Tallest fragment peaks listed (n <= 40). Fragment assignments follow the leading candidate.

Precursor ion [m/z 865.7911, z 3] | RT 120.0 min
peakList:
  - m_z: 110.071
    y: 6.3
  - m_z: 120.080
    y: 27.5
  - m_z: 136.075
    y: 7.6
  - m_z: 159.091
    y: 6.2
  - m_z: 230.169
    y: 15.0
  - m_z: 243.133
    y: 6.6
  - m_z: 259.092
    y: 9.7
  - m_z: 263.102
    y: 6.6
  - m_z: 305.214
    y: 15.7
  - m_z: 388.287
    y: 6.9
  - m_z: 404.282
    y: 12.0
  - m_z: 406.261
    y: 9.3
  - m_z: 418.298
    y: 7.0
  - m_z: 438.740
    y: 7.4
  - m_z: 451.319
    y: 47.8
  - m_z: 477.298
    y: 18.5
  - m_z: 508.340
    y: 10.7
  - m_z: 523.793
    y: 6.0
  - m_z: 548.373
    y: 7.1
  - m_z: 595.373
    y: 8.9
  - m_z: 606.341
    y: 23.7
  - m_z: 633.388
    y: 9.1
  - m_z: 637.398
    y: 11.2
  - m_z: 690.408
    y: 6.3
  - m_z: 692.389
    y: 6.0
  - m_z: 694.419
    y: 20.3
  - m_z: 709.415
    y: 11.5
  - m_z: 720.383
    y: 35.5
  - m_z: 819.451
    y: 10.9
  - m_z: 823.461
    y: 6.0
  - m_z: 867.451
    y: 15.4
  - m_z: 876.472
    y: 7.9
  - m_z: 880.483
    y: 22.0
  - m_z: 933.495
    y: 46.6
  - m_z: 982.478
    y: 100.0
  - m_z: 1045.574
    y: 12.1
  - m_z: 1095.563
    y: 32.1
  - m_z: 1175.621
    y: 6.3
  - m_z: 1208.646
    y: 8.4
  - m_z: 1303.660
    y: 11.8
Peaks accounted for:
* 451.319 = y1
* 637.398 = y2
* 694.419 = y3
* 823.461 = y4
* 880.483 = y5
* 406.261 = b1
* 477.298 = b2
* 606.341 = b3
* 720.383 = b4
* 867.451 = b5
* 982.478 = b6
* 1095.563 = b7
* 1208.646 = b8
* 692.389 = a4
* 263.102 = internal-FD
* 120.080 = imm(F)
* 159.091 = imm(W)
* 305.214 = whole tag
Likeliest peptide: (+304.21)-TAENFDLLSSFSVGEGWK(+304.21)
Confidence in the match: very high, 99%
Modified residues: a TMTpro tag on the N-terminus and a TMTpro tag on K18; Molecular formula: C106[13C]14H181N23[15N]4O36; Calculated mass: 2594.3514 Da; Matched intensity: 64%; Cleavages seen: 13 of 17; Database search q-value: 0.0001; Organism: Mus musculus
Likely interfering peptide: (+304.21)-VAGTGEGGLEELVEELNSGK(+304.21)/3 at m/z 866.14, with y2 508.340, y3 595.373, b4 633.388, b5 690.408, y4 709.415, b6 819.451, b7 876.472, b8 933.495, b10 1175.621

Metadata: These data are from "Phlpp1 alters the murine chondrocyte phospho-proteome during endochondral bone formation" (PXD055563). Sample source (organism): Mus musculus. Conditions of this sample: material: chondrocytes; extract: total protein (unenriched); fraction: 10. Enzyme: trypsin. Note that the instrument was Orbitrap Fusion Lumos.